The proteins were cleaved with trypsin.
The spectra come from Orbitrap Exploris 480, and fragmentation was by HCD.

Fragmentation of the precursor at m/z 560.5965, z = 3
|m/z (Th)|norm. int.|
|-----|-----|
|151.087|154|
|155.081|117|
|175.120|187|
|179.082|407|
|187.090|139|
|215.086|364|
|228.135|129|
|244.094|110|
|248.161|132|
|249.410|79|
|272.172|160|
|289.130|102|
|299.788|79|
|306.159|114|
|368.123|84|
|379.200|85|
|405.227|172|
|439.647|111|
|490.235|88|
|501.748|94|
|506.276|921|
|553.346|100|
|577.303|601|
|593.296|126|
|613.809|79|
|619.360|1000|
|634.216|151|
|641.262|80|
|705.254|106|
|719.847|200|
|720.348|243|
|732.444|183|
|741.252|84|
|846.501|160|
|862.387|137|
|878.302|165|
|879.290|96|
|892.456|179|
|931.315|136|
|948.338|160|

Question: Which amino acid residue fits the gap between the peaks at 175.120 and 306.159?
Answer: The gap equals 131.039 and corresponds to methionine (M), which has a residue mass of 131.040.

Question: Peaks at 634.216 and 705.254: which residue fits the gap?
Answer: The difference is 71.038, which corresponds to alanine (A), residue mass 71.037.

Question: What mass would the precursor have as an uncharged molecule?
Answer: Applying (m/z − 1.00728) × 3 yields 1678.768 Da.

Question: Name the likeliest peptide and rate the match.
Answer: AGDM[Oxidation]ENAENILTVMR (near certain)

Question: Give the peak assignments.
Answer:
| m/z | ion |
|---|---|
| 175.12 | y1 |
| 228.14 | int NI |
| 244.09 | b3 |
| 289.13 | y2-NH3 |
| 306.16 | y2 |
| 405.23 | y3 |
| 506.28 | y4 |
| 619.36 | y5 |
| 634.22 | b6 |
| 705.25 | b7 |
| 732.44 | y6 |
| 931.32 | b9-NH3 |
| 948.34 | b9 |